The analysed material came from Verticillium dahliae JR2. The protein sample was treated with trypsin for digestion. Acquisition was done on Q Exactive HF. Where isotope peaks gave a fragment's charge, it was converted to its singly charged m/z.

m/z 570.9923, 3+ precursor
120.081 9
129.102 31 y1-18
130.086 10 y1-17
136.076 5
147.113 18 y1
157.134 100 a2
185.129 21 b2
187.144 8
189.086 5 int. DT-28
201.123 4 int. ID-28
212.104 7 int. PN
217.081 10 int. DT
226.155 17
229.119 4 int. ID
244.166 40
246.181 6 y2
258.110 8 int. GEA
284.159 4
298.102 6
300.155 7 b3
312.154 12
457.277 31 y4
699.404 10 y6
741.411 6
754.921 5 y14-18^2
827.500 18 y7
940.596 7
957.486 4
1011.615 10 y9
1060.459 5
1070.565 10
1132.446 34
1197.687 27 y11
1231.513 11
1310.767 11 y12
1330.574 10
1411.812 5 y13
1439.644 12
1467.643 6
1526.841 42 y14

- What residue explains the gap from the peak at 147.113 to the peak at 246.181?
  The gap is 99.068, which matches valine (V), residue mass 99.068.

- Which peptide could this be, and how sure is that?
  AIDTIGEALKELPNVK
Estimated probability: 99%

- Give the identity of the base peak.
  The peak at m/z 157.134 is a2: the first 2 residues (AI), charge 1+, minus CO.

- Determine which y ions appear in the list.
  y1, y2, y4, y6, y7, y9, y11, y12, y13 and y14.

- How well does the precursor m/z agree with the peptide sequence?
  Compared with the calculated m/z (570.9927), the error amounts to -0.7 ppm.

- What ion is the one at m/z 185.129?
  mz=185.129; ion=b2; description=the first 2 residues (AI), charge 1+